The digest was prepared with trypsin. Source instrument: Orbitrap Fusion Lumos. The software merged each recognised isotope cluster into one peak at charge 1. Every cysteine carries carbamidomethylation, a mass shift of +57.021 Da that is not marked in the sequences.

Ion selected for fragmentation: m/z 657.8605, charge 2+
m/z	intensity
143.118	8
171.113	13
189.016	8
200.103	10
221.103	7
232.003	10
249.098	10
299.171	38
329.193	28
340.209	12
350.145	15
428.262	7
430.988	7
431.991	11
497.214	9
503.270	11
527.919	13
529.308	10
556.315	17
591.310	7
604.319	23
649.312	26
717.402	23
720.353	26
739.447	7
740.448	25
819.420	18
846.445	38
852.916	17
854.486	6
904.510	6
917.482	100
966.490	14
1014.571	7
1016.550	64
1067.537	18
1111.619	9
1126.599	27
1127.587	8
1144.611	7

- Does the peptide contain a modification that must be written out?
  The answer is yes: a heavy SILAC label on K12.

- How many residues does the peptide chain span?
  12 amino acid residues.

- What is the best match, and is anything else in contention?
  - VAQVAEITYGQK(+8.01) 99%

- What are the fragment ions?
  a2	143.118
b2	171.113
int AQ	200.103
b3	299.171
y3	340.209
y4	503.270
y5	604.319
y6	717.402
y7	846.445
y8	917.482
y9	1016.550
y10-18	1126.599
y10-17	1127.587
y10	1144.611

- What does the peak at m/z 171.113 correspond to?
  The ion observed at m/z 171.113 is b2. It represents the first 2 residues (VA), charge 1+.

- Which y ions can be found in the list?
  y3, y4, y5, y6, y7, y8, y9 and y10.

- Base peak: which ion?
  m/z 917.482 is identified as y8, representing the last 8 residues (AEITYGQK), charge 1+.

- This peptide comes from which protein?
  Erlin-2 (ERLIN2, O94905), residues 221 to 232.